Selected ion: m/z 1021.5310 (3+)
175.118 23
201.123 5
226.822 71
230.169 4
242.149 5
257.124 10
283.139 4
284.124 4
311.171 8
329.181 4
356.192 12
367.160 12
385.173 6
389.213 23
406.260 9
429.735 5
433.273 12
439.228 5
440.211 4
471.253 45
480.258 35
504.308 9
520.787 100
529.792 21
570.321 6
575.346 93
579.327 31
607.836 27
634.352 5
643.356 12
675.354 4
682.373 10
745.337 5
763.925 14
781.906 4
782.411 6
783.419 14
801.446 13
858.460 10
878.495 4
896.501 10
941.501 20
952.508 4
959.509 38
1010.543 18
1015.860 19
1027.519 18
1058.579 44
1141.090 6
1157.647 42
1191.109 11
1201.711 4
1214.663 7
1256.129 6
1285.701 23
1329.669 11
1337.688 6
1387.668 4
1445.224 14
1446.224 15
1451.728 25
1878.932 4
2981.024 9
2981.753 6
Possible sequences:
- (tmtpro)-TFETINPANGNVLATVQAAGREDVDR: 0.90
Modifications: a TMTpro tag on the N-terminus
Error: -1.4 ppm
Share of listed intensity explained: 14%
Cleavages seen: 7 of 25
Stretches of unproven order: F2-E3, P7-D23, V24-D25
Identified fragments:
- 175.118: y1
- 389.213: y3
- 1015.860: precursor-NH3 3+
- 1010.543: b6
- 783.419: b4
- 1191.109: y23 2+
- 682.373: b3
- 896.501: b5
- 406.260: b1
- 1337.688: b23 2+
- 878.495: b5-H2O

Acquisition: Proteins were proteolysed with trypsin. Spectra were acquired on Orbitrap Fusion Lumos.